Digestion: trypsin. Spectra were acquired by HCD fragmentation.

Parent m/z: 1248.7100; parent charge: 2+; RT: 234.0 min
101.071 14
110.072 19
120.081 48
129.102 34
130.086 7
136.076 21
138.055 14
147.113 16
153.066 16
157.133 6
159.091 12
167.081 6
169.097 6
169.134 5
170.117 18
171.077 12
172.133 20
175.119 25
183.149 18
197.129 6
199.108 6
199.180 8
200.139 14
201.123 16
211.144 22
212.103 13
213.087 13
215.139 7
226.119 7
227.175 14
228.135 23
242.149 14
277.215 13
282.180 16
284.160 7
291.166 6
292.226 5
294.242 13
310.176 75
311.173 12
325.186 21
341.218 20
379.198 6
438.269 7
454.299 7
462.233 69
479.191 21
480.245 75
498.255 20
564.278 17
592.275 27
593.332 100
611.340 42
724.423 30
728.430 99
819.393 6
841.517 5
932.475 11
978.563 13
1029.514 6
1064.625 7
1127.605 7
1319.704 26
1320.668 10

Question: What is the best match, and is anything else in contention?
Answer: (pyro)-QVVSTLLINIIPEDHIPLNLSGK
Probability: 99%
Other candidates: nothing close

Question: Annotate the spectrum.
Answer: 593.332 -> b6-H2O, 728.430 -> y7, 480.245 -> b5-H2O, 310.176 -> b3, 611.340 -> b6, 129.102 -> y1-H2O, 724.423 -> b7, 592.275 -> PEDHI internal, 1319.704 -> y12, 228.135 -> IN internal, 211.144 -> IP internal, 325.186 -> PLN internal, 479.191 -> PEDH internal, 341.218 -> LIN internal, 498.255 -> b5, 110.072 -> imm H, 183.149 -> IP-CO internal, 201.123 -> LS internal, 282.180 -> a3, 147.113 -> y1, 227.175 -> LL internal, 200.139 -> IN-CO internal, 101.071 -> imm Q, 199.180 -> LL-CO internal, 438.269 -> NIIP internal, 215.139 -> TL internal, 1064.625 -> b10, 454.299 -> LLIN internal, 130.086 -> y1-NH3, 291.166 -> y3, 197.129 -> TL-H2O internal, 379.198 -> b4-H2O, 841.517 -> y8

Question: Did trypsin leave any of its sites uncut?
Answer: Zero missed sites.

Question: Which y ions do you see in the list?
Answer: y1, y3, y7, y8 and y12.

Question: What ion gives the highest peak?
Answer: m/z 593.332 is labelled b6-H2O, which refers to the first 6 residues (QVVSTL), charge 1+ after loss of water.

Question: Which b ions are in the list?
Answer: b3, b5, b6, b7 and b10.